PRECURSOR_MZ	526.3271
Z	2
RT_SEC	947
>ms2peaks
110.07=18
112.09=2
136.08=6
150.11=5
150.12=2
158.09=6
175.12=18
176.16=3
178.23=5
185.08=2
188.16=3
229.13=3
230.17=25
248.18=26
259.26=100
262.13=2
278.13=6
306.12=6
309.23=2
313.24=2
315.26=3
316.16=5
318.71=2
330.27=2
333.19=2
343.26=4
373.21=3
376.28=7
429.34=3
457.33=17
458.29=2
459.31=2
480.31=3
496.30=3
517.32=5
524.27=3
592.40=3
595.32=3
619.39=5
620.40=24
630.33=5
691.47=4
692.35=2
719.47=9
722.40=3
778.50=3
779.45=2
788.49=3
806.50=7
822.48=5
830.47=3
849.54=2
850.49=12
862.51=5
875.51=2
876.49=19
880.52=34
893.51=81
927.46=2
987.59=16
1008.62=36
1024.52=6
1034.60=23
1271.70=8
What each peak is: {"y1 +R": 175.12, "y3 +SA": 333.19, "y5 +YV": 595.32, "b2 +K(+229.16)V": 457.33, "b3 +Y": 620.40, "b4 +V": 719.47, "b5 +S": 806.50, "y1-NH3": 158.09, "y2-NH3": 229.13, "y3-NH3": 316.16, "b5-H2O": 788.49, "a1": 330.27, "a2": 429.34, "a3": 592.40, "a4": 691.47, "a5": 778.50, "p-H2O 2+": 517.32, "immonium R-NH3": 112.09, "immonium Y": 136.08, "whole tag": 230.17}
Peptide call: K(+229.16)VYVSAR - 45%
Measured neutral mass: 1050.640 Da

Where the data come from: Sample: Bacillus subtilis PY79. Proteins were cut into peptides with trypsin. Spectra from Orbitrap Fusion.